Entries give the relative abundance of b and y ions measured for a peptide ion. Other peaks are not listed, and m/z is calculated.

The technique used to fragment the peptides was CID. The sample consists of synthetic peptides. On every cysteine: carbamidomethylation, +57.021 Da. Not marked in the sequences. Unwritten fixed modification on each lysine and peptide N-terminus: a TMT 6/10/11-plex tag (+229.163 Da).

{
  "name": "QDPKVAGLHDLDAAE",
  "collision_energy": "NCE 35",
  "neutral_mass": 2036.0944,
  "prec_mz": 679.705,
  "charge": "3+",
  "x": [464.287, 473.256, 513.821, 549.340, 577.850, 633.273, 634.392, 702.922, 760.435, 770.332, 782.930, 816.977, 874.491, 910.009, 940.437, 945.528],
  "I": [0.056, 0.889, 0.139, 0.167, 0.222, 0.028, 0.305, 0.250, 0.305, 0.056, 1.000, 0.111, 0.167, 0.056, 0.083, 0.083],
  "label": ["b4++", "b2", "b5++", "b6++", "b7++", "y6", "b8++", "b9++", "b10++", "y7", "y13++", "b11++", "b12++", "b13++", "y9", "b14++"]
}

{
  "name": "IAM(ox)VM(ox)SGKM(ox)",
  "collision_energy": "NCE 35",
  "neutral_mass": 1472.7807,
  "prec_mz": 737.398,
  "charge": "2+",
  "x": [343.254, 414.291, 654.875, 660.395, 667.365, 814.400, 1131.541],
  "I": [0.600, 0.200, 1.000, 0.600, 0.200, 0.200, 0.400],
  "label": ["b1", "b2", "b8++", "b4", "y4", "y5", "y8"]
}

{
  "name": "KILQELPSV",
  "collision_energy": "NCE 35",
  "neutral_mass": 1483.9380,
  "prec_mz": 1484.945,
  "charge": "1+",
  "x": [587.428, 672.356, 700.512, 785.440, 813.596, 941.655, 1070.697, 1183.781, 1280.834, 1367.866],
  "I": [0.090, 0.020, 0.090, 0.010, 0.100, 0.150, 0.620, 1.000, 0.020, 0.060],
  "label": ["b1", "y6", "b2", "y7", "b3", "b4", "b5", "b6", "b7", "b8"]
}

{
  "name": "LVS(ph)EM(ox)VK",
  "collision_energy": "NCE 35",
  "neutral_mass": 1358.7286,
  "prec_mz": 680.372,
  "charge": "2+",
  "x": [343.254, 376.276, 442.323, 459.714, 475.344, 609.321, 622.380, 738.364, 751.422, 885.399, 918.421, 984.467, 1017.489],
  "I": [0.190, 0.390, 0.250, 0.020, 0.150, 0.080, 1.000, 0.050, 0.300, 0.070, 0.090, 0.170, 0.060],
  "label": ["b1", "y1", "b2", "y5++", "y2", "b3", "y3", "b4", "y4", "b5", "y5", "b6", "y6"]
}

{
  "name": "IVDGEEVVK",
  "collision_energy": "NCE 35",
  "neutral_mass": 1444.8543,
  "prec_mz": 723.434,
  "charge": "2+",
  "x": [343.254, 376.276, 442.323, 475.344, 557.350, 574.413, 614.371, 703.455, 743.414, 832.498, 872.456, 889.519, 971.525, 1004.546, 1070.593, 1103.615],
  "I": [0.190, 0.230, 0.120, 0.160, 0.960, 0.150, 0.040, 0.160, 0.100, 0.040, 0.190, 1.000, 0.200, 0.230, 0.190, 0.330],
  "label": ["b1", "y1", "b2", "y2", "b3", "y3", "b4", "y4", "b5", "y5", "b6", "y6", "b7", "y7", "b8", "y8"]
}

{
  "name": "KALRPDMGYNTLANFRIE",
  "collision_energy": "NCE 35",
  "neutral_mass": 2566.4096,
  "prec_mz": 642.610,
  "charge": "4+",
  "x": [261.145, 294.218, 329.736, 375.201, 380.582, 386.278, 417.246, 424.262, 431.743, 443.269, 464.329, 482.267, 497.623, 512.855, 535.638, 539.288, 564.314, 569.320, 570.369, 587.428, 599.630, 607.015, 620.820, 630.694, 658.465, 661.004, 664.400, 668.708, 678.357, 714.851, 717.731, 745.931, 749.394, 769.765, 771.549, 772.364, 802.953, 807.459, 820.891, 853.477, 862.478, 910.019, 945.537, 963.526, 1002.559, 1077.569, 1428.694],
  "I": [0.020, 0.020, 0.010, 0.020, 0.320, 0.020, 0.050, 0.030, 0.020, 0.010, 0.030, 0.030, 0.120, 0.070, 0.210, 0.020, 0.220, 0.470, 0.960, 0.090, 0.100, 0.510, 0.160, 0.230, 0.010, 0.030, 0.090, 0.110, 0.440, 0.020, 0.040, 0.260, 1.000, 0.160, 0.020, 0.030, 0.350, 0.150, 0.010, 0.610, 0.200, 0.110, 0.050, 0.060, 0.020, 0.020, 0.010],
  "label": ["y2", "b1++", "b2++", "y6++", "b6+++", "b3++", "y3", "b7+++", "y7++", "b8+++", "b4++", "y8++", "b9+++", "b5++", "b10+++", "y9++", "y4", "b11+++", "b6++", "b1", "y15+++", "b12+++", "y10++", "b13+++", "b2", "y17+++", "b8++", "b14+++", "y5", "y12++", "b15+++", "b9++", "y6", "b16+++", "b3", "y13++", "b10++", "b17+++", "y14++", "b11++", "y7", "b12++", "b13++", "y8", "b14++", "y9", "y12"]
}

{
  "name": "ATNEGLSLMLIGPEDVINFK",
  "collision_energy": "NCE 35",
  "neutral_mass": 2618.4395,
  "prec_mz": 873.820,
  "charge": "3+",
  "x": [376.276, 516.298, 523.344, 595.835, 624.345, 637.387, 645.341, 702.362, 737.429, 750.471, 815.446, 849.540, 902.478, 964.567, 1015.562, 1146.603, 1190.662, 1247.683, 1259.687, 1360.767, 1372.771, 1429.792],
  "I": [0.500, 0.083, 0.333, 0.750, 0.667, 0.583, 0.083, 0.417, 0.167, 0.500, 0.500, 0.167, 0.167, 0.167, 0.250, 0.167, 0.667, 1.000, 0.167, 0.083, 0.750, 0.333],
  "label": ["y1", "b3", "y2", "y8++", "y9++", "y3", "b4", "b5", "y11++", "y4", "b6", "y5", "b7", "y6", "b8", "b9", "y8", "y9", "b10", "y10", "b11", "b12"]
}

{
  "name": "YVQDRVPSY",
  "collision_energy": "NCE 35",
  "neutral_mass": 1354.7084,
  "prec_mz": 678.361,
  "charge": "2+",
  "x": [269.113, 366.166, 393.234, 432.714, 446.248, 465.234, 482.248, 492.302, 495.782, 544.309, 587.825, 620.361, 621.336, 735.387, 736.362, 864.421, 891.489, 963.489, 990.557],
  "I": [0.050, 0.260, 0.230, 0.110, 0.880, 0.080, 0.180, 0.180, 0.230, 0.080, 0.250, 0.160, 1.000, 0.940, 0.300, 0.160, 0.080, 0.350, 0.090],
  "label": ["y2", "y3", "b1", "y7++", "b5++", "y4", "y8++", "b2", "b6++", "b7++", "b8++", "b3", "y5", "b4", "y6", "y7", "b5", "y8", "b6"]
}

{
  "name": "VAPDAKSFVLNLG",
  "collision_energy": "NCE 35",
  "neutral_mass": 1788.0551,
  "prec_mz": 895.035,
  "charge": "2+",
  "x": [329.239, 400.276, 416.250, 497.328, 515.319, 520.829, 564.345, 612.355, 637.879, 683.393, 687.413, 730.919, 743.955, 749.419, 800.977, 857.519, 1040.651, 1106.677, 1127.682, 1177.714, 1274.751, 1373.819, 1486.903],
  "I": [0.020, 0.010, 0.110, 0.010, 0.100, 0.050, 0.060, 0.010, 0.210, 0.030, 0.430, 0.040, 0.270, 0.020, 1.000, 0.510, 0.020, 0.020, 0.020, 0.010, 0.150, 0.060, 0.010],
  "label": ["b1", "b2", "y4", "b3", "y5", "b6++", "b7++", "b4", "b8++", "b5", "b9++", "y12++", "b10++", "y7", "b11++", "b12++", "b6", "y8", "b7", "y9", "b8", "b9", "b10"]
}